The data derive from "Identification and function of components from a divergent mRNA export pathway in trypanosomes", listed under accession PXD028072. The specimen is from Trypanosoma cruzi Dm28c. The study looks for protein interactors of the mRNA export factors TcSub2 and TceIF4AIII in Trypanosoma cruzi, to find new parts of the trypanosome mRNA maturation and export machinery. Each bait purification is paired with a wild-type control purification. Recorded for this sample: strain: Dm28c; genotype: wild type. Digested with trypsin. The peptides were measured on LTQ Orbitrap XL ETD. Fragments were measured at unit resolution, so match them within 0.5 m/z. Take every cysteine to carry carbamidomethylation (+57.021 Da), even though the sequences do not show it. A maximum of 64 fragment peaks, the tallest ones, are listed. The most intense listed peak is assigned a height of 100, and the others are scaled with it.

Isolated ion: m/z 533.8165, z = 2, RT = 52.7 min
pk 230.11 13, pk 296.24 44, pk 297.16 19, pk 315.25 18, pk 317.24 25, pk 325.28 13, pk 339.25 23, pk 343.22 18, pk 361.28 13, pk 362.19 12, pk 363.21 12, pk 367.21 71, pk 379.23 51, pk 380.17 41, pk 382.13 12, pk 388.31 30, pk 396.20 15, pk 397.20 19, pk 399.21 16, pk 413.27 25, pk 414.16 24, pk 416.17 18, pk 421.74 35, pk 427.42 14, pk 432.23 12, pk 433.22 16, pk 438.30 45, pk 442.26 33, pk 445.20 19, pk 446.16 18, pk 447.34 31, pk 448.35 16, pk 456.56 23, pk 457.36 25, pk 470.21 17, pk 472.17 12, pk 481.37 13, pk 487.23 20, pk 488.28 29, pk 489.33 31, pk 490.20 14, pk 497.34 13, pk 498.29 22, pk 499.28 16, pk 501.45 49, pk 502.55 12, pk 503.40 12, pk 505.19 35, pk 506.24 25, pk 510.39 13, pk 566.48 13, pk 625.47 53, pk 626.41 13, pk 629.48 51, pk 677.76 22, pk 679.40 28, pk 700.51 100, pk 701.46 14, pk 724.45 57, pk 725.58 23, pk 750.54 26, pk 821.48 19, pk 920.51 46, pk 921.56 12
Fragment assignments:
296.24  b3
315.25  y6^2+
317.24  y3
339.25  a4
367.21  b4
388.31  y4
421.74  y9^2+
438.30  b5
501.45  y5
502.55  y5 isotope
566.48  b6
629.48  y6
679.40  b7
700.51  y7
701.46  y7 isotope
750.54  b8
821.48  b9
920.51  b10
921.56  b10 isotope
Peptide call: (-17.03)-QIAAAQIAAVK
Reliability: near certain, 99%
Could also be: none close
Modified residues: cyclisation to pyroglutamate on the N-terminus | Elemental formula: C48H83N13O14 | Theoretical neutral mass: 1065.6182 Da | Precursor mass error: +0.2 ppm | Backbone bonds with an ion: 9 of 10 | Protein: 2-amino-3-ketobutyrate coenzyme A ligase, mitochondrial (TCDM_09537, V5BEA8)